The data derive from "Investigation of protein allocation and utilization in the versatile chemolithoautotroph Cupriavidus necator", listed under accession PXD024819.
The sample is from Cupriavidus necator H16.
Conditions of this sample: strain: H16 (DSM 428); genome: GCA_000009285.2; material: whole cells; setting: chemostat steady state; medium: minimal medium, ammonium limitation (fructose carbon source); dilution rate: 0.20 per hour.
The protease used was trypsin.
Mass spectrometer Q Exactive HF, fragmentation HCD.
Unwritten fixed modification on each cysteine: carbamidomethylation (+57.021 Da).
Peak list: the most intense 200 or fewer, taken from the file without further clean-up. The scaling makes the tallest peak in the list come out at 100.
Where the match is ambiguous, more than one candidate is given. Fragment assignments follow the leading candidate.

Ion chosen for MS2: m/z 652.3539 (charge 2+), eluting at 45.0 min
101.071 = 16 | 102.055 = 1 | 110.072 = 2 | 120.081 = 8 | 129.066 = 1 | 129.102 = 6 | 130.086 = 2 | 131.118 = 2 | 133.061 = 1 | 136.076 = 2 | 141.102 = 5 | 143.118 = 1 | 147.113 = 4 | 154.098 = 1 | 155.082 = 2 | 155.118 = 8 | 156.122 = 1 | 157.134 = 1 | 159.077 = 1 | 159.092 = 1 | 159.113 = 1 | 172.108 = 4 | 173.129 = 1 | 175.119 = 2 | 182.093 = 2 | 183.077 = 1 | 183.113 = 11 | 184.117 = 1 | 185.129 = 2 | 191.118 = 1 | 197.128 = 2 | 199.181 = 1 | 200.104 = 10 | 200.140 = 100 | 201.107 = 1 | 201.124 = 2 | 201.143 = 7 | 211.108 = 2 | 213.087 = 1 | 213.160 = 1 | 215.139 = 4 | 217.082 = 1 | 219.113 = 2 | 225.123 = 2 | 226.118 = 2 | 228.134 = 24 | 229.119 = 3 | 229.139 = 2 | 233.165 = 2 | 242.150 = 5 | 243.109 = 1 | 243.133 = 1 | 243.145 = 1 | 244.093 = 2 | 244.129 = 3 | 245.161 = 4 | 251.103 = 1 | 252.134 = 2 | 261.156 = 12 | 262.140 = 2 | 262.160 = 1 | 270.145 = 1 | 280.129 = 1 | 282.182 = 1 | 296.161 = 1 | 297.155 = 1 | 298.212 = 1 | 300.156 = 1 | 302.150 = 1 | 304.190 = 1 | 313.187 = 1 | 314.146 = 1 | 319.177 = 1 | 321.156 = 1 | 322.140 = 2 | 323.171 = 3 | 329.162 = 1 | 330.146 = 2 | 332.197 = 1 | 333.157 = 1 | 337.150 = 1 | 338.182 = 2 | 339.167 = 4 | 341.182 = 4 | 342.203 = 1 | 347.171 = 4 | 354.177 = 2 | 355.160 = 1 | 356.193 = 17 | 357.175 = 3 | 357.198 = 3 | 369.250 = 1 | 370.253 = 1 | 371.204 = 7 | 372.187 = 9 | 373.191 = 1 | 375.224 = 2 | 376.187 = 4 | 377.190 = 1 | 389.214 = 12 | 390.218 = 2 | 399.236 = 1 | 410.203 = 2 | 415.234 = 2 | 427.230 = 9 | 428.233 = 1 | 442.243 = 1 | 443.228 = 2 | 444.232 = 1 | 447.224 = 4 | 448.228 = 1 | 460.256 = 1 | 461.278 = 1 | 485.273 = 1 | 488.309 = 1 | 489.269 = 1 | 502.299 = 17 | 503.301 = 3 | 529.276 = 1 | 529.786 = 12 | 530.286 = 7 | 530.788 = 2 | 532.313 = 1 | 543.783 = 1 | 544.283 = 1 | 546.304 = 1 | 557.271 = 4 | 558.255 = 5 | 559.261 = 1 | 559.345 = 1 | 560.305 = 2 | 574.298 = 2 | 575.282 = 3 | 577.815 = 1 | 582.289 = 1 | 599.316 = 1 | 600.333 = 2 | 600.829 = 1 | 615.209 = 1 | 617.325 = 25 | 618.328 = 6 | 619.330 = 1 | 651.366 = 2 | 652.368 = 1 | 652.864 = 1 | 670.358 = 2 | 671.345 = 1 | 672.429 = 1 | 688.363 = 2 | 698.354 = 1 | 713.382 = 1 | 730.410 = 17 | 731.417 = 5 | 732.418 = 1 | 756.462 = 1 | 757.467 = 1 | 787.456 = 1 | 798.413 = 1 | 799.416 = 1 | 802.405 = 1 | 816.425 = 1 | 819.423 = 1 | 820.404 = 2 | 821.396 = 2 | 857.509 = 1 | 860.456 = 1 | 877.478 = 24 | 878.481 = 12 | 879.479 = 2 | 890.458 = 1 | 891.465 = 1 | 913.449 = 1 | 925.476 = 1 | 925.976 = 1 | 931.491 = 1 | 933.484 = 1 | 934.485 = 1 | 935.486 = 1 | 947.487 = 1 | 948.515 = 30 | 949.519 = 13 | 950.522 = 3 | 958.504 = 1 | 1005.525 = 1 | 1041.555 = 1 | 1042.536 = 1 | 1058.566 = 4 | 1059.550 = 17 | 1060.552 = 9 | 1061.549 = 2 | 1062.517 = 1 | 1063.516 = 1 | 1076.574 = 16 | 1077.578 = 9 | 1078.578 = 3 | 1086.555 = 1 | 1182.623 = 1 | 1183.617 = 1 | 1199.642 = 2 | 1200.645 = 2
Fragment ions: 147.113 -> y1 | 261.156 -> y2 | 389.214 -> y3 | 502.299 -> y4 | 617.325 -> y5 | 730.410 -> y6 | 877.478 -> y7 | 948.515 -> y8 | 1076.574 -> y9 | 228.134 -> b2 | 356.193 -> b3 | 427.230 -> b4 | 574.298 -> b5 | 802.405 -> b7 | 129.102 -> y1-H2O | 130.086 -> y1-NH3 | 243.145 -> y2-H2O | 244.129 -> y2-NH3 | 371.204 -> y3-H2O | 372.187 -> y3-NH3 | 485.273 -> y4-NH3 | 599.316 -> y5-H2O | 713.382 -> y6-NH3 | 860.456 -> y7-NH3 | 931.491 -> y8-NH3 | 1058.566 -> y9-H2O | 1059.550 -> y9-NH3 | 529.786 -> y9-H2O^2+ | 211.108 -> b2-NH3 | 338.182 -> b3-H2O | 339.167 -> b3-NH3 | 410.203 -> b4-NH3 | 557.271 -> b5-NH3 | 670.358 -> b6-NH3 | 200.140 -> a2 | 399.236 -> a4 | 546.304 -> a5 | 172.108 -> int. QA-CO | 191.118 -> int. AF-CO | 200.104 -> int. QA | 201.124 -> int. ID-CO | 219.113 -> int. AF | 229.119 -> int. ID | 242.150 -> int. IQ | 243.109 -> int. QN | 313.187 -> int. IQA | 332.197 -> int. AFI | 342.203 -> int. IDI | 347.171 -> int. QAF | 357.175 -> int. DIQ | 376.187 -> int. FID | 447.224 -> int. AFID | 460.256 -> int. IQAF | 489.269 -> int. FIDI | 101.071 -> Q immonium | 120.081 -> F immonium | 201.107 -> int. QA isotope | 201.143 -> a2 isotope | 229.139 -> b2 isotope | 262.160 -> y2 isotope | 357.198 -> b3 isotope | 373.191 -> y3-NH3 isotope | 377.190 -> int. FID isotope | 390.218 -> y3 isotope | 428.233 -> b4 isotope | 448.228 -> int. AFID isotope | 503.301 -> y4 isotope | 530.286 -> y9-H2O^2+ isotope | 530.788 -> y9-H2O^2+ 2nd isotope | 618.328 -> y5 isotope | 619.330 -> y5 2nd isotope | 731.417 -> y6 isotope | 732.418 -> y6 2nd isotope | 878.481 -> y7 isotope | 879.479 -> y7 2nd isotope | 949.519 -> y8 isotope | 950.522 -> y8 2nd isotope | 1060.552 -> y9-NH3 isotope | 1061.549 -> y9-NH3 2nd isotope | 1077.578 -> y9 isotope | 1078.578 -> y9 2nd isotope
Proposed peptides: {"NIQAFIDIQNK": "very strong, 99%"}
Mods: none | Formula: C58H94N16O18 | Calculated mass: 1302.6932 Da | Protein: Polyhydroxyalkanoate synthesis repressor PhaR (phaR, Q0KBP6) | Position in protein: 102-112 | Precursor neutral mass: 1302.693 Da | Order not shown by the fragments: N1-I2